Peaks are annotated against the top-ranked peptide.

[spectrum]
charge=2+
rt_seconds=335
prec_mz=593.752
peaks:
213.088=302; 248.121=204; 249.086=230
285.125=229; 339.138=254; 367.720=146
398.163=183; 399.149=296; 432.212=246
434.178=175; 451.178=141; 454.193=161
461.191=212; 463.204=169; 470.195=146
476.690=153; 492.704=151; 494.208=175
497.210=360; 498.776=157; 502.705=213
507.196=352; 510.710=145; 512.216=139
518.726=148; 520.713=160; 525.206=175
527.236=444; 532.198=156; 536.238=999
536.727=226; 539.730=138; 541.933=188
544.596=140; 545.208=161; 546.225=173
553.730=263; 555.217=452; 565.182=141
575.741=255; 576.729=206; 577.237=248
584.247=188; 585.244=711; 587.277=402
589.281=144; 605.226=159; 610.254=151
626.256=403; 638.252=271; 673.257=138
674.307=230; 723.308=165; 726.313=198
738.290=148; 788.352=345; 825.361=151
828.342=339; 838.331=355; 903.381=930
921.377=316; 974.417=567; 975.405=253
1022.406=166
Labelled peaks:
| m/z | ion |
|---|---|
| 248.121 | y2 |
| 587.277 | y5 |
| 674.307 | y6 |
| 788.352 | y7 |
| 903.381 | y8 |
| 974.417 | y9 |
| 536.238 | y10(2+) |
| 213.088 | b2 |
| 399.149 | b4 |
| 838.331 | b8 |
| 470.195 | b9(2+) |
| 520.713 | b10(2+) |
| 432.212 | y4-H2O |
| 527.236 | y10-H2O(2+) |
| 921.377 | b9-H2O |
| 461.191 | b9-H2O(2+) |
| 1022.406 | b10-H2O |
| 585.244 | p-NH3(2+) |
| 339.138 | internal NSH |
Top hit: DPADNSHTTTQ (99%)
Elemental formula: C46H71N15O22
From protein: Late embryogenesis abundant protein At3g53040-like (LOC101494467, A0A1S2Y0W2)
Position in protein: 58-68
Taxon: Cicer arietinum
Peptide ends: one end was not made by the enzyme

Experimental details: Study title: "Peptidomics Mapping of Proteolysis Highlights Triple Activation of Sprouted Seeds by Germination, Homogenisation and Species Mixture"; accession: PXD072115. Endogenous peptides loaded on EvoTips; EvoSep One 30 samples-per-day method on a C18 Endurance column (15 cm), 44 min gradient; timsTOF Pro positive mode with TIMS and PASEF data-dependent acquisition, m/z 100-1700. The instrument was timsTOF Pro.